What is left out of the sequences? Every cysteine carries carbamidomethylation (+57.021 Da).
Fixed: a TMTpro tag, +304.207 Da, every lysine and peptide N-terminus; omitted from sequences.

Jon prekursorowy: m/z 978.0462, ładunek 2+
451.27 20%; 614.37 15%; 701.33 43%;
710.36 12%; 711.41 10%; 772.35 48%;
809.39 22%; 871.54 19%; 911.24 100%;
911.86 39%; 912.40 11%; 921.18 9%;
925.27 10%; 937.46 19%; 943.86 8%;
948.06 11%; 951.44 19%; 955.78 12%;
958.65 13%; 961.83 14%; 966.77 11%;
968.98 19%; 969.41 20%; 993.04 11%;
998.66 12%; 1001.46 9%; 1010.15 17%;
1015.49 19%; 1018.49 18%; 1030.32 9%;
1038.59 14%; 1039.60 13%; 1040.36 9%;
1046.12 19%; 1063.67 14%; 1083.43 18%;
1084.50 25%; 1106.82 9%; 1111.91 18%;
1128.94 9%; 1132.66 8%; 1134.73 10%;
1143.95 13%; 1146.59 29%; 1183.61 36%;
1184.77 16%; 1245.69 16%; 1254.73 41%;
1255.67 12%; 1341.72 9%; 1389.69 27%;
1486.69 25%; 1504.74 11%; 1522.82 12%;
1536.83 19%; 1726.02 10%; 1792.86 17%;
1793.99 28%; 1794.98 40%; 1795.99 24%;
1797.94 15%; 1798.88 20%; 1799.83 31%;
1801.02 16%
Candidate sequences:
1. NFGSVQFVASYK: 99%
Formula: C79[13C]14H141N17[15N]4O24; Calculated monoisotopic mass: 1954.0809 Da; Bond coverage: 10 of 11; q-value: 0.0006; Order not fixed by the main ion series: G3-S4
Matched peaks:
451.27 20% (y_1); 614.37 15% (y_2); 701.33 43% (y_3);
710.36 12% (b_4); 711.41 10% (none); 772.35 48% (y_4);
809.39 22% (b_5); 871.54 19% (y_5); 911.24 100% (none);
911.86 39% (none); 912.40 11% (none); 921.18 9% (none);
925.27 10% (none); 937.46 19% (b_6); 943.86 8% (none);
948.06 11% (none); 951.44 19% (none); 955.78 12% (none);
958.65 13% (none); 961.83 14% (none); 966.77 11% (none);
968.98 19% (precursor-H2O^2); 969.41 20% (none); 993.04 11% (none);
998.66 12% (none); 1001.46 9% (y_6-NH3); 1010.15 17% (none);
1015.49 19% (none); 1018.49 18% (y_6); 1030.32 9% (none);
1038.59 14% (none); 1039.60 13% (none); 1040.36 9% (none);
1046.12 19% (none); 1063.67 14% (none); 1083.43 18% (none);
1084.50 25% (b_7); 1106.82 9% (none); 1111.91 18% (none);
1128.94 9% (none); 1132.66 8% (none); 1134.73 10% (none);
1143.95 13% (none); 1146.59 29% (y_7); 1183.61 36% (b_8);
1184.77 16% (b_8 iso1); 1245.69 16% (y_8); 1254.73 41% (b_9);
1255.67 12% (b_9 iso1); 1341.72 9% (b_10); 1389.69 27% (y_10);
1486.69 25% (b_11-H2O); 1504.74 11% (b_11); 1522.82 12% (none);
1536.83 19% (y_11); 1726.02 10% (none); 1792.86 17% (none);
1793.99 28% (none); 1794.98 40% (none); 1795.99 24% (none);
1797.94 15% (none); 1798.88 20% (none); 1799.83 31% (none);
1801.02 16% (none)

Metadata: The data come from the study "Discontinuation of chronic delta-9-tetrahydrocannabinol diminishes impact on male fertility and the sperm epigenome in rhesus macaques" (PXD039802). The sample under study is from Macaca mulatta. Recorded for this sample: run type: fraction series; material: seminal fluid; mixed conditions: pre-THC, moderate THC, heavy THC and post-discontinuation samples plus pooled reference. The peptides come from proteins digested with trypsin. The measurements were made on Orbitrap Fusion. Low-resolution MS/MS; allow 0.5 m/z on fragment masses.